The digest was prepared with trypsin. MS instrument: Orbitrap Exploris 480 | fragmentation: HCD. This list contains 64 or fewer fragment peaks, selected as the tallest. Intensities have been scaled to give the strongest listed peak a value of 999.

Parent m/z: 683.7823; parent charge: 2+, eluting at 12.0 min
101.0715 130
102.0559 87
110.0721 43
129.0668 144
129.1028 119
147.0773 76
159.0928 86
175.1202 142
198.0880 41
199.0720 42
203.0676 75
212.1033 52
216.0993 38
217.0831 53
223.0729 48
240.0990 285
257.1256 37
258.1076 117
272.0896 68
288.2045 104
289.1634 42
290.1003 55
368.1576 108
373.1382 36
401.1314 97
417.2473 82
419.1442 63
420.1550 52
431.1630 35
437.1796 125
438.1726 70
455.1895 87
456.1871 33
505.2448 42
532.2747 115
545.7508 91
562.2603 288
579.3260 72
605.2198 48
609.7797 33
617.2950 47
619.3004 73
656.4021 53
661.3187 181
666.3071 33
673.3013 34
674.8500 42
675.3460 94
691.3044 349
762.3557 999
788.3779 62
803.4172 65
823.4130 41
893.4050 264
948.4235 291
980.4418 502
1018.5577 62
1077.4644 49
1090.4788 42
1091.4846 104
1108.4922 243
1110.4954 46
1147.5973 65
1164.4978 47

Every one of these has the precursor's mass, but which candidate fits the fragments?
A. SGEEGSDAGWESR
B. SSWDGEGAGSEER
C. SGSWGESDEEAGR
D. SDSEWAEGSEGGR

(D)

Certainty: 99%
Identified fragments:
102.0559 → imm. E
159.0928 → imm. W
175.1202 → y1
203.0676 → b2
272.0896 → b3-H2O
289.1634 → y3
290.1003 → b3
401.1314 → b4-H2O
419.1442 → b4
505.2448 → y5
562.2603 → y6
605.2198 → b5
691.3044 → y7
948.4235 → y9
1077.4644 → y10
1164.4978 → y11
Likely also present: EQQSMTEDEIR/2 at m/z 683.31, with b2 258.1076, y2 288.2045, y3 417.2473, y4 532.2747, y5 661.3187, y7 893.4050, y8 980.4418